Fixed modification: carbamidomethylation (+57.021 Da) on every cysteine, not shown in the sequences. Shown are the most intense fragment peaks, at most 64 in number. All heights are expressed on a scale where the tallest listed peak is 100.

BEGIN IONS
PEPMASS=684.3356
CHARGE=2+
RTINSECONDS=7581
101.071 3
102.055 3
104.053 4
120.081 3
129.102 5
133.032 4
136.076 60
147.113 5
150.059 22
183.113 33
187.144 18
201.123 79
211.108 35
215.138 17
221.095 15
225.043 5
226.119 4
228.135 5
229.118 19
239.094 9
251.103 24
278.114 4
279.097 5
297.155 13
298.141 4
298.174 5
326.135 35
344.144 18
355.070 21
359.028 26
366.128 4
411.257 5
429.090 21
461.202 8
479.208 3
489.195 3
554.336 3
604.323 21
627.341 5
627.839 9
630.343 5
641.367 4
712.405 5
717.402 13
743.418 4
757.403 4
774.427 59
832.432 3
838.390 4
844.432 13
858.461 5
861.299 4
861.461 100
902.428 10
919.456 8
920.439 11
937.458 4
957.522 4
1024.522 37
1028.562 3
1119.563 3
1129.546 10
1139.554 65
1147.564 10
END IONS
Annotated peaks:
101.071	Q immonium
102.055	a_1
104.053	M immonium
136.076	Y immonium
150.059	y_1
201.123	a_2
211.108	b_2-H2O
221.095	y_2
228.135	int(VQ)
229.118	b_2
251.103	int(YS)
279.097	int(DY)
326.135	b_3-H2O
344.144	b_3
366.128	int(DYS)
489.195	b_4-H2O
604.323	y_5
717.402	y_6
757.403	y_7-NH3
774.427	y_7
844.432	y_8-NH3
861.461	y_8
902.428	b_8-H2O
920.439	b_8
1024.522	y_9
1139.554	y_10
1147.564	b_10
Sequences that fit:
1) EVDYSGLRVQAM | 0.99
PTMs: none
Precursor mass error: +1.1 ppm
Intensity explained: 69%
Neutral mass: 1366.657 Da
Order not fixed by the main ion series: E1-V2, V9-Q10

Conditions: The biological source of the sample is Homo sapiens. Sample conditions: material: colorectal tissue, microdissected cells (FFPE); clinical group: cancer. Ions fragmented via HCD.